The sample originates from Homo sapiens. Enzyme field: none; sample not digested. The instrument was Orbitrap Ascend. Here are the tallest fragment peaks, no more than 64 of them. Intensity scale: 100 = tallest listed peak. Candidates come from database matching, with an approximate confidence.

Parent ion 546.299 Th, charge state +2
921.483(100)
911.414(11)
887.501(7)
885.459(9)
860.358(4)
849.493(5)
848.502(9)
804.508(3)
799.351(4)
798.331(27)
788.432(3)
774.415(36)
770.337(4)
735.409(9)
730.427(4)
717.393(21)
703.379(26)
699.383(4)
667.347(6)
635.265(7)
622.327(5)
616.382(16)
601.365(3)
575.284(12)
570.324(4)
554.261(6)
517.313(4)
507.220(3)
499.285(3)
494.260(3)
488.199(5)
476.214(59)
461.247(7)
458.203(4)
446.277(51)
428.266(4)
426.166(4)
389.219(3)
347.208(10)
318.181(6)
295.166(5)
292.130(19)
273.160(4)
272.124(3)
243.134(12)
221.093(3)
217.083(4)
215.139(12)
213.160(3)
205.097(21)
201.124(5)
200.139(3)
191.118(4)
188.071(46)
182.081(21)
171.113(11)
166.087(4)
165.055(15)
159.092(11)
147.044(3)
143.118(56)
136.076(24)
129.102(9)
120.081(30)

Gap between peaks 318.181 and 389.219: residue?
gap=71.038; residue=alanine (A); residue mass=71.037

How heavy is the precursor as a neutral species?
The neutral mass is 1090.583 Da, from (m/z − 1.00728) × 2.

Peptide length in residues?
Residues: 10.

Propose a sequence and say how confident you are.
AVFAKVPSSW
ID confidence: 99%

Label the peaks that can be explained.
205.097 [y1 +W], 292.130 [y2 +S], 476.214 [y4 +PS], 575.284 [y5 +V], 703.379 [y6 +K], 774.415 [y7 +A], 921.483 [y8 +F], 461.247 [y8^2+], 171.113 [b2 +AV], 318.181 [b3 +F], 389.219 [b4 +A], 517.313 [b5 +K], 616.382 [b6 +V], 887.501 [b9 +PSS], 458.203 [y4-18], 143.118 [a2], 200.139 [int AK], 272.124 [int PSS], 347.208 [int FAK], 446.277 [int VFAK], 120.081 [immonium F], 159.092 [immonium W]
Probable second peptide in the scan: DEKDFYLY, 2+, precursor 546.75. Ions: 182.081 [y1], 295.166 [y2], 488.199 [b4], 635.265 [b5], 798.331 [b6], 911.414 [b7]